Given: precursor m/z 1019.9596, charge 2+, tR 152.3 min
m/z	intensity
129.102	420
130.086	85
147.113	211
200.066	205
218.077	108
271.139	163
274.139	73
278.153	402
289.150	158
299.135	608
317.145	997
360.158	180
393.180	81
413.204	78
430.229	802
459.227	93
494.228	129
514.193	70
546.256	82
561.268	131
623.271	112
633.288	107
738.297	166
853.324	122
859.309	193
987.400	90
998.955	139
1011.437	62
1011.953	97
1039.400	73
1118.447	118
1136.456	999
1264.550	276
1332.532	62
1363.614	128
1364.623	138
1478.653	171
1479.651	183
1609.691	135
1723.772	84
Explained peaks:
| m/z | ion |
|---|---|
| 147.113 | y1 +K |
| 278.153 | y2 +M |
| 393.180 | y3 +D |
| 494.228 | y4 +T |
| 623.271 | y5 +E |
| 738.297 | y6 +D |
| 853.324 | y7 +D |
| 1039.400 | y8 +W |
| 1136.456 | y9 +P |
| 1264.550 | y10 +K |
| 1363.614 | y11 +V |
| 1478.653 | y12 +D |
| 1609.691 | y13 +M |
| 218.077 | b2 +(+43.01)-SS |
| 317.145 | b3 +V |
| 430.229 | b4 +L |
| 561.268 | b5 +M |
| 129.102 | y1-H2O |
| 130.086 | y1-NH3 |
| 1118.447 | y9-H2O |
| 200.066 | b2-H2O |
| 299.135 | b3-H2O |
| 289.150 | a3 |
| 1011.437 | p-NH3^2+ |
| 360.158 | int(LMD) |
| 459.227 | int(VLMD) |
| 514.193 | int(PWDD) |
| 1364.623 | y11 iso1 |
| 1479.651 | y12 iso1 |
Hits:
- (+43.01)-SSVLMDVKPWDDETDMK (confidence 0.90)
PTMs: carbamylation on the N-terminus; Calculated monoisotopic mass: 2037.9023 Da; Precursor error: +1.1 ppm; Bonds covered: 15 of 16; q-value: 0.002; Precursor neutral mass: 2037.905 Da

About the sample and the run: The protease used was trypsin. Instrument | Q Exactive.